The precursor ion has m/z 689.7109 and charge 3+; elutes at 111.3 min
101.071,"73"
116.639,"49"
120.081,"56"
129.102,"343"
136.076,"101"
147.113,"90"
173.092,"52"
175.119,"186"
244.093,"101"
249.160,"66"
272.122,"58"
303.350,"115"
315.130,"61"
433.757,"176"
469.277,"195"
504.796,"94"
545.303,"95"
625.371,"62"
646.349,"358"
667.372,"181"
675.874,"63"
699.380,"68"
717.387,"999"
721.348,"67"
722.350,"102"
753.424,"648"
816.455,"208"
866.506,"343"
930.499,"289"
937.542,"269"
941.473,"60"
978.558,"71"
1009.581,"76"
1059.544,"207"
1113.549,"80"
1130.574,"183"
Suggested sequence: KPQLSAQLAAENVATQIER
How sure: 0.99
PTMs: none; Molecular formula: C88H151N27O30; Theoretical neutral mass: 2066.1120 Da; Explained intensity: 78%; From protein: Small ribosomal subunit protein uS3 (rpsC, B9L6M7); Stretches of unproven order: K1-A6, Q16-E18
Fragment assignments: 175.119 y1 +R, 545.303 y4 +QIE, 646.349 y5 +T, 717.387 y6 +A, 816.455 y7 +V, 930.499 y8 +N, 1059.544 y9 +E, 1130.574 y10 +A, 625.371 b6, 753.424 b7 +Q, 866.506 b8 +L, 433.757 b8²⁺, 937.542 b9 +A, 469.277 b9²⁺, 504.796 b10²⁺ +A, 675.874 b13²⁺ +ENV, 699.380 y6-H2O, 1113.549 y10-NH3, 173.092 internal-AT, 244.093 internal-EN, 272.122 internal-AAE, 315.130 internal-AEN, 101.071 immonium Q

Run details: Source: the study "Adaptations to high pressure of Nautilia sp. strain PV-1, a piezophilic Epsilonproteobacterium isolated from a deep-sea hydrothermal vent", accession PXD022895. The sample derives from Nautilia sp. PV-1. The study examines how hydrostatic pressure affects protein expression in a piezophilic, thermophilic, chemolithoautotrophic deep-sea vent bacterium. Cells were grown in a high-pressure continuous culture at high pressure (20 MPa) and low pressure, and in low-pressure batch culture, and compared by label-free spectral-counting proteomics with two biological and two technical replicates. Cells lysed in Laemmli buffer with sonication and urea, SDS-PAGE gel bands trypsin-digested, peptides desalted on a precolumn and separated on a 75 µm nano column; label-free spectral counting on Q Exactive HF with nanoelectrospray. The sample: strain: PV-1; material: cells; genome: NZ_CP026530. Cleaved with trypsin. Data acquired on Q Exactive HF.